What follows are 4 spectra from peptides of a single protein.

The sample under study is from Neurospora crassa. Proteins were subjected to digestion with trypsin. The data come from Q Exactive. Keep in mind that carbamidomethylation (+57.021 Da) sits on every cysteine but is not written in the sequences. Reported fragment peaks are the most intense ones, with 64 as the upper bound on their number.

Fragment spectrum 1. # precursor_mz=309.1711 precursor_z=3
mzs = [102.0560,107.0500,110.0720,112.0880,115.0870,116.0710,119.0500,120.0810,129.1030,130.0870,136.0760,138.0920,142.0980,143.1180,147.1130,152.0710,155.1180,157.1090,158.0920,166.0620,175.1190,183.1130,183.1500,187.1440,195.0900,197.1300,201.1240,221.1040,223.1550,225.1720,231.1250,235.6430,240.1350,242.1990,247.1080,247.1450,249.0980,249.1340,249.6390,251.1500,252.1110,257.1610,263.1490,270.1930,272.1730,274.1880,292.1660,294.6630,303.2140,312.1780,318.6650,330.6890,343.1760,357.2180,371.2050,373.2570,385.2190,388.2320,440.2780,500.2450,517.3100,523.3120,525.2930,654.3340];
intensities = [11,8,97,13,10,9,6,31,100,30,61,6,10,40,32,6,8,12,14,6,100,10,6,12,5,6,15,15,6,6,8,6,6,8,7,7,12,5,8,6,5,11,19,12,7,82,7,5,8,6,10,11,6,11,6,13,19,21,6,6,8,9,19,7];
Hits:
- KYCTVVR [probable, 90%]
Fragment matches:
ion	m/z
y1	175.12
y2	274.19
y3	373.26
b2	292.17
y1-H2O	157.11
y1-NH3	158.09
y2-NH3	257.16
imm(R-NH3)	112.09
imm(Y)	136.08

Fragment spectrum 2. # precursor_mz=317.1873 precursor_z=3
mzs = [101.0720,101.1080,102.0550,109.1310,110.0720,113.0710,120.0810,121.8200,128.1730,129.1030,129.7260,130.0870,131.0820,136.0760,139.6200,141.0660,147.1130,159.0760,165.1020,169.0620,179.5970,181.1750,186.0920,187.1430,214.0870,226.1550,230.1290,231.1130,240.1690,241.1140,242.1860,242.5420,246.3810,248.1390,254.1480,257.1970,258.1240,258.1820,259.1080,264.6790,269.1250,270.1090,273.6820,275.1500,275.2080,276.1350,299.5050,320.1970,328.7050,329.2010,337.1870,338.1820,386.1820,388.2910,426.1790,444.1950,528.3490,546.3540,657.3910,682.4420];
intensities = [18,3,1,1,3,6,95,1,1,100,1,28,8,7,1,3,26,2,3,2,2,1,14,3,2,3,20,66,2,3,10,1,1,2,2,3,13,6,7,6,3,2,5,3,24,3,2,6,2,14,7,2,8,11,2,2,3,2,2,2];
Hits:
- QFQGTLKK [secure, 99%]
Fragment matches:
ion	m/z
y1	147.11
y2	275.21
y3	388.29
y5	546.35
y5++	273.68
b2	276.14
y1-H2O	129.10
y1-NH3	130.09
y2-H2O	257.20
y2-NH3	258.18
y5-H2O	528.35
y5-H2O++	264.68
y6-NH3	657.39
y6-H2O++	328.71
y6-NH3++	329.20
b2-H2O	258.12
b2-NH3	259.11
b3-H2O	386.18
b4-NH3	444.20
a1	101.07
a2	248.14
internal-GT-CO	131.08
internal-GT-H2O	141.07
internal-GT	159.08
internal-LK	242.19
imm(K)	101.11
imm(F)	120.08

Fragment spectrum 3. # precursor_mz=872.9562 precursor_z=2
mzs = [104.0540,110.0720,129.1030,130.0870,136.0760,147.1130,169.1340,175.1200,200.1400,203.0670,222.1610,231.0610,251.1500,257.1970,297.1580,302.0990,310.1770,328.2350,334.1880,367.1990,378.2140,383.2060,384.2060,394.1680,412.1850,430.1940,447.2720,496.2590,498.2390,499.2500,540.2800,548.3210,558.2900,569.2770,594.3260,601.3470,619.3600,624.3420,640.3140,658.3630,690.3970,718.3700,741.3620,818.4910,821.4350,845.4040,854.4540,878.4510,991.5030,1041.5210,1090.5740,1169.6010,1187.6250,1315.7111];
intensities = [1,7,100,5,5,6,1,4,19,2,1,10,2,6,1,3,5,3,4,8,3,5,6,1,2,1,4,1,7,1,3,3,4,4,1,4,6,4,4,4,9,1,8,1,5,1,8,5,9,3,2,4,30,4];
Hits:
- DDAKKPVHLTAAMGYK [secure, 99%]
Fragment matches:
ion	m/z
y1	147.11
y2	310.18
y3	367.20
y4	498.24
y5	569.28
y6	640.31
y7	741.36
y8	854.45
y9	991.50
y9++	496.26
y10	1090.57
y11	1187.63
y12	1315.71
y12++	658.36
b2	231.06
b3	302.10
b4	430.19
b5	558.29
b12++	624.34
b14++	718.37
y1-H2O	129.10
y1-NH3	130.09
b4-H2O	412.19
b5-H2O	540.28
a2	203.07
internal-AK	200.14
internal-HL	251.15
internal-KK	257.20
internal-AKK	328.24
internal-PVH	334.19
internal-PVHL	447.27
internal-PVHLT	548.32
internal-PVHLTA	619.36
imm(M)	104.05
imm(H)	110.07
imm(Y)	136.08

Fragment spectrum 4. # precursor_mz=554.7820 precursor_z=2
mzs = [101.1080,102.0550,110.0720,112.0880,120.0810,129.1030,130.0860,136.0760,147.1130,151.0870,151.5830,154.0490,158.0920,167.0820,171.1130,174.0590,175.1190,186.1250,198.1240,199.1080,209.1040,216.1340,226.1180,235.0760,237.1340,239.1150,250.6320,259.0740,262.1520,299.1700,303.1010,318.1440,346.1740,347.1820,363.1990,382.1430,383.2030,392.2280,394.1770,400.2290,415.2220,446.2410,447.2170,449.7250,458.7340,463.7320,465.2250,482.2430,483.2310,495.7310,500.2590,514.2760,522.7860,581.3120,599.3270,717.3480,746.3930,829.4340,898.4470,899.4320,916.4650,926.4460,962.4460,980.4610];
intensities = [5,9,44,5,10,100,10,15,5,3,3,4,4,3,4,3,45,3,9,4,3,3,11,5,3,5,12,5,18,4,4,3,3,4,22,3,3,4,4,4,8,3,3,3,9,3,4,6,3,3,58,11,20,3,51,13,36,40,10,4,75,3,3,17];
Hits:
- KSM(+15.99)FVHTSR [secure, 99%]
Fragment matches:
ion	m/z
y1	175.12
y2	262.15
y3	363.20
y4	500.26
y4++	250.63
y5	599.33
y6	746.39
y7++	447.22
y8	980.46
b2	216.13
y1-NH3	158.09
y3-NH3	346.17
y4-H2O	482.24
y4-NH3	483.23
y5-H2O	581.31
y7-CH4SO	829.43
y7-CH4SO++	415.22
y8-CH4SO	916.47
y8-H2O	962.45
b2-H2O	198.12
b2-NH3	199.11
b3-CH4SO	299.17
b4-CH4SO	446.24
a1	101.11
parent-CH4SO++	522.79
internal-SM(+15.99)	235.08
internal-VH	237.13
internal-HT	239.12
internal-SM(+15.99)F	382.14
internal-M(+15.99)FV	394.18
imm(H)	110.07
imm(R-NH3)	112.09
imm(F)	120.08

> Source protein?
Large ribosomal subunit protein uL3 (rpl-3, P59671).

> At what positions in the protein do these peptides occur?
DDAKKPVHLTAAMGYK (35-50), KYCTVVR (154-160), KSMFVHTSR (341-349), QFQGTLKK (379-386).

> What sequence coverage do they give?
Sequence coverage is 10% (40 of 392 residues).